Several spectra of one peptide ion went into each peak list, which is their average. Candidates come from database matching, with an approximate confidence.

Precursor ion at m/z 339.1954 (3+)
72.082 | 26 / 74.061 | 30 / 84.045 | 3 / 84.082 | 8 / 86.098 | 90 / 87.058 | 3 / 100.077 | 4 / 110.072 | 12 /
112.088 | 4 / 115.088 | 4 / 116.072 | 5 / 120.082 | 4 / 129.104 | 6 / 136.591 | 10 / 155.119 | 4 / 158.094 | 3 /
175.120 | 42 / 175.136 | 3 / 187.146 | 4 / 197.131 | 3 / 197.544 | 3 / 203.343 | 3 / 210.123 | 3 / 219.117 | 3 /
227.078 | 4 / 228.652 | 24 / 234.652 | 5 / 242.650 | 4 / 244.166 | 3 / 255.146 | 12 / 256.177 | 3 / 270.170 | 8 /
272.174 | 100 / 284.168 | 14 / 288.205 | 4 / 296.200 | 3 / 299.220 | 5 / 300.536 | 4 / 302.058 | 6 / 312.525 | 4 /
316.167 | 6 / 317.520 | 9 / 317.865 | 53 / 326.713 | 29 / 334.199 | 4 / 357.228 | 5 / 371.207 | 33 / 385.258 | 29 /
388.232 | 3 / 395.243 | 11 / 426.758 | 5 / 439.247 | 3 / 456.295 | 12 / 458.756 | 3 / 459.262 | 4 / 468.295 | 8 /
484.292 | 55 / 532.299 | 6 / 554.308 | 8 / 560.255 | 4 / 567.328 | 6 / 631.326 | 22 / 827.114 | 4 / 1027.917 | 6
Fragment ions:
175.120	y1
272.174	y2
136.591	y2++
385.258	y3
532.299	y4
458.756	y7++
256.177	b2
371.207	b3
484.292	b4
242.650	b4++
631.326	b5
316.167	b5++
158.094	y1-NH3
255.146	y2-NH3
468.295	y4-CH4SO
426.758	y7-CH4SO++
120.082	b2-NH3++
567.328	b5-CH4SO
456.295	a4
317.865	prec-CH4SO+++
72.082	immonium V
86.098	immonium L/I
112.088	immonium R-NH3
459.262	y7++ M+1
Rank 1: VRDIM[Oxidation]IPR - confident, 99%
Modified residues: oxidation on M5
Calculated mass: 1014.5644 Da
Share of listed intensity explained: 67%
Bonds covered: 7 of 7
From protein: Magnesium and cobalt efflux protein CorC (corC, P0AE78)

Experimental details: Sample organism: Escherichia coli. Method used for fragmentation: HCD.